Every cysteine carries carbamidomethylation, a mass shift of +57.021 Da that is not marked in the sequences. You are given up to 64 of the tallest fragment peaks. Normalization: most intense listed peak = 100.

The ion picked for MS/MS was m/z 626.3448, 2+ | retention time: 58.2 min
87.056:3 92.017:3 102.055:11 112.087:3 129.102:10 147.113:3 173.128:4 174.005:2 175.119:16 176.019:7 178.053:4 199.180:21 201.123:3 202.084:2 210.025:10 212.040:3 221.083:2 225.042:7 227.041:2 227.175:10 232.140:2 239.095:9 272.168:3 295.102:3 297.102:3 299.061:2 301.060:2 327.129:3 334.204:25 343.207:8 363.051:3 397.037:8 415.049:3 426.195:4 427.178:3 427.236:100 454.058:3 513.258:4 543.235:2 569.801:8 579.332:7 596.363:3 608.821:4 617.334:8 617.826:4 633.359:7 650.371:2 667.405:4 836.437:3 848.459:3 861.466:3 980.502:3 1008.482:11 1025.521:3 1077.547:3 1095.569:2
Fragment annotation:
175.119  y1
272.168  y2
343.207  y3
596.363  y5
667.405  y6
334.204  y6++
427.236  y8++
1025.521  y10
513.258  y10++
569.801  y11++
227.175  b2
980.502  b10
579.332  y5-NH3
650.371  y6-NH3
836.437  y8-NH3
1008.482  y10-NH3
199.180  a2
617.334  parent-H2O++
617.826  parent-NH3++
102.055  imm(E)
112.087  imm(R-NH3)
Assignment: LLGDGEAPRAPR, probability 99%
Modifications: none
Molecular formula: C53H90N18O17
Theoretical neutral mass: 1250.6731 Da
Precursor mass error: +1.5 ppm
Share of listed intensity explained: 65%
Species: Pseudomonas aeruginosa
Stretches of unproven order: G3-D4, G5-E6, P8-R9

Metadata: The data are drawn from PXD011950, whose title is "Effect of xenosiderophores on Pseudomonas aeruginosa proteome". Biological source: Pseudomonas aeruginosa PAO1. Sample details: strain: PAO1; material: cell lysate; medium: iron-starvation medium. Proteolytic enzyme: trypsin. Analysis was carried out on Q Exactive.